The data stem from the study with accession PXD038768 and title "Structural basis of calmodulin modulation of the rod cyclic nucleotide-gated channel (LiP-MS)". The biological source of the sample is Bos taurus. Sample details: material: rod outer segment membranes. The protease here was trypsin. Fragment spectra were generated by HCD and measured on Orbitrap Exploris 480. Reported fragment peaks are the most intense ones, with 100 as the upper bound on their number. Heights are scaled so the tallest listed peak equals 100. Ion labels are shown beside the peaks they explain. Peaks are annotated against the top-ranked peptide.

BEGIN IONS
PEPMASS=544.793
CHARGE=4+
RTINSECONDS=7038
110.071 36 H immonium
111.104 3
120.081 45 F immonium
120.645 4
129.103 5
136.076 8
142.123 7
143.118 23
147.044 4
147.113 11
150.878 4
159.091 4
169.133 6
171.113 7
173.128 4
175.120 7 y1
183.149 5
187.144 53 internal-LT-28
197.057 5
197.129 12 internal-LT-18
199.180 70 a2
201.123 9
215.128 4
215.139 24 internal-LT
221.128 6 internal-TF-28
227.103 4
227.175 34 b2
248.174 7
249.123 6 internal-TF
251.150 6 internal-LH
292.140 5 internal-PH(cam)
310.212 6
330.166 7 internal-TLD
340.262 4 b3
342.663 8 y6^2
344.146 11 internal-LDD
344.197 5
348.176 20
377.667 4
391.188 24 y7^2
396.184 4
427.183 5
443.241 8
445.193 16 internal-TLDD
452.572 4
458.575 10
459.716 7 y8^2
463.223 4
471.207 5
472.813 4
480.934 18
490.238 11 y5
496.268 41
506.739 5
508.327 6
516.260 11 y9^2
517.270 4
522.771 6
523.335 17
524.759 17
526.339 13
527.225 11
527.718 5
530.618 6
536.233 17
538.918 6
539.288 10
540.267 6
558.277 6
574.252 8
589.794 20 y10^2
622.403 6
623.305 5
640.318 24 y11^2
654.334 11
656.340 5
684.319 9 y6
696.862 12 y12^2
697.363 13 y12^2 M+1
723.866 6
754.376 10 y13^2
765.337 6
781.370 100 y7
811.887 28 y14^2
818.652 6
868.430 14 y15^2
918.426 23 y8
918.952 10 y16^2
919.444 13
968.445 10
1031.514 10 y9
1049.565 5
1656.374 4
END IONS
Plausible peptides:
1. IILTLDDITFLHPH(cam)GGNSR [likely, 70%]
Neutral mass: 2175.143 Da